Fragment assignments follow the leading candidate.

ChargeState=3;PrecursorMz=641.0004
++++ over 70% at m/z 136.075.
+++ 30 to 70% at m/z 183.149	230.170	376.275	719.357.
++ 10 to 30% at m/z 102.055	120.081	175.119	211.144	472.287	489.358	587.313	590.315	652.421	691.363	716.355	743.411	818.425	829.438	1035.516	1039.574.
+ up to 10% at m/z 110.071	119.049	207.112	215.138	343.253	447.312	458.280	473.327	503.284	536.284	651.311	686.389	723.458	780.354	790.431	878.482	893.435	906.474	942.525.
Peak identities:
* 102.055 = imm(E)
* 175.119 = y1
* 230.170 = whole tag
* 343.253 = b1
* 472.287 = y4-CH4SO
* 503.284 = b2
* 536.284 = y4
* 587.313 = y5-CH4SO
* 590.315 = b3
* 651.311 = y5
* 691.363 = a4
* 716.355 = y6-CH4SO
* 719.357 = b4
* 780.354 = y6
* 790.431 = a5
* 818.425 = b5
* 829.438 = y7-CH4SO
* 893.435 = y7
* 942.525 = y8-CH4SO
* 1039.574 = y9-CH4SO
First choice: (+229.16)-LC(+57.02)SEVPILEDTLM(+15.99)R (0.99)
Mods: a TMT 6/10/11-plex tag on the N-terminus, carbamidomethylation on C2 and oxidation on M13; Calculated mass: 1919.9899 Da; Error: -5.5 ppm; Share of listed intensity explained: 45%; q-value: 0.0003; Order not shown by the fragments: P6-I7, T11-M13

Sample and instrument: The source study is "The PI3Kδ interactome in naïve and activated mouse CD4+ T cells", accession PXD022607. The sample was sourced from Mus musculus. Conditions of this sample: material: CD4+ T cell blasts; extract: streptavidin affinity purification; mixed: p110δ-AviTag vs control pull-down, unstimulated vs TCR-stimulated. Digestion of the proteins employed trypsin. Fragment spectra were generated by HCD and measured on Q Exactive Plus.